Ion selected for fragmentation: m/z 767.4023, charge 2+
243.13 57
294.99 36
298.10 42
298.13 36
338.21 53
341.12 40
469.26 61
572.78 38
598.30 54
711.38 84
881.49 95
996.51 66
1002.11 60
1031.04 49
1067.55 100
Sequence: (pyro)-QLIEADGLLEFFR
Assignment confidence: almost certain, 99%
Elemental formula: C72H108N16O21 | Theoretical neutral mass: 1532.7875 Da | Source protein: Phosphoenolpyruvate carboxylase (ppc, Q8KBZ2) | Protein's organism: Chlorobaculum tepidum | Residues whose order the peaks leave open: Q1-I3, G7-L8, F11-R13
Ions assigned:
243.13 int. IE
338.21 b(3)+
469.26 y(3)+
598.30 y(4)+
711.38 y(5)+
881.49 y(7)+
996.51 y(8)+
1067.55 y(9)+

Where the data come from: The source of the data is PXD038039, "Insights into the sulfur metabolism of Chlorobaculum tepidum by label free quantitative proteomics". Source species: Chlorobaculum tepidum TLS. Recorded for this sample: material: whole cell lysate; time: 20 hours post incubation. The sample was digested using trypsin. The method of fragmentation was HCD.